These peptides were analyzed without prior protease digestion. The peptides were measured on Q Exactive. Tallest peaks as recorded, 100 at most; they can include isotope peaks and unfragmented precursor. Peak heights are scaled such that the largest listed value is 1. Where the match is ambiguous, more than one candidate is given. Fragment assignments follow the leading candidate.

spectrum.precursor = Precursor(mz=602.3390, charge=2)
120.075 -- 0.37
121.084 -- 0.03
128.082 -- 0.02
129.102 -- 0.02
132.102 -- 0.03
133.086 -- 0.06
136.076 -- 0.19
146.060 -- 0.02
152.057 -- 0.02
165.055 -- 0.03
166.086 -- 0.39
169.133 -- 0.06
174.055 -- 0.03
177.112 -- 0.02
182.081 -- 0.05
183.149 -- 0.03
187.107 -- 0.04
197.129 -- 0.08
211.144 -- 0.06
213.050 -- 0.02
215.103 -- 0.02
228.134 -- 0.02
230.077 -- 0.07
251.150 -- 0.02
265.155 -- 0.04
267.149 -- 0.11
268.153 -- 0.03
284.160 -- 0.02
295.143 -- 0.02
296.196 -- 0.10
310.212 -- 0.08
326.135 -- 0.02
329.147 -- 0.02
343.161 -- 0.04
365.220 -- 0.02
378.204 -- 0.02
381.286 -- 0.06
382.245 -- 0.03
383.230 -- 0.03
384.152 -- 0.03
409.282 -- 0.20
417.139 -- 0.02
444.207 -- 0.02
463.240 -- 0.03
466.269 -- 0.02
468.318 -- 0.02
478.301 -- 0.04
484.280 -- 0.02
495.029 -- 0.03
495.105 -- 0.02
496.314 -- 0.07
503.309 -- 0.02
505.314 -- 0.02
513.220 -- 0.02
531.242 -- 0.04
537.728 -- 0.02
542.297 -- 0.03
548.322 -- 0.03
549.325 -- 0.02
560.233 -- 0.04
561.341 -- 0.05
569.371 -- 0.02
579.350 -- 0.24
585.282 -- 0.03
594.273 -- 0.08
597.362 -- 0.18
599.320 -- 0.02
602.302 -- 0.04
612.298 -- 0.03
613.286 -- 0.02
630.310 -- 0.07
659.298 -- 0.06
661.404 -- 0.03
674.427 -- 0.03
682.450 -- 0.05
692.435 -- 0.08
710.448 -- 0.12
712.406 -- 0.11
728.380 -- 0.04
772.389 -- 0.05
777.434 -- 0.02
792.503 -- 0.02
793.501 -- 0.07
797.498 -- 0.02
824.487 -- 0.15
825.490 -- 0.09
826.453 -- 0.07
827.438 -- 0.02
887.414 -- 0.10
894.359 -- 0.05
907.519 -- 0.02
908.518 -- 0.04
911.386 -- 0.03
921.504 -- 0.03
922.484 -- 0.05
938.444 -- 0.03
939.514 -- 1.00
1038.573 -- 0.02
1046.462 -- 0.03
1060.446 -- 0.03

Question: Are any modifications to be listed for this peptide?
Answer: Modifications to report: none.

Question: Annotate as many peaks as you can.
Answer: y1 +F at 166.086 | y2 +V at 265.155 | b2 +LP at 211.144 | b3 +V at 310.212 | b4 +V at 409.282 | b5 +S at 496.314 | b6 +T at 597.362 | b7 +L at 710.448 | b8 +N at 824.487 | b9 +D at 939.514 | b5-H2O at 478.301 | b6-H2O at 579.350 | b7-H2O at 692.435 | b9-H2O at 921.504 | b9-NH3 at 922.484 | a2 at 183.149 | a4 at 381.286 | a5 at 468.318 | a7 at 682.450 | int. PV-CO at 169.133 | int. VS at 187.107 | int. PV at 197.129 | int. DV at 215.103 | int. LN at 228.134 | int. ND at 230.077 | int. PVV at 296.196 | int. NDV at 329.147 | int. LND at 343.161 | int. PVVS at 383.230 | int. TLND at 444.207 | int. PVVST at 484.280 | b8 M+1 at 825.490

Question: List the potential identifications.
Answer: LPVVSTLNDVF
ID confidence: very strong

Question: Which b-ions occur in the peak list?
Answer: b2, b3, b4, b5, b6, b7, b8 and b9.

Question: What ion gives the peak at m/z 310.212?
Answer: The identity of the m/z 310.212 peak is b3: the first 3 residues (LPV), charge 1+.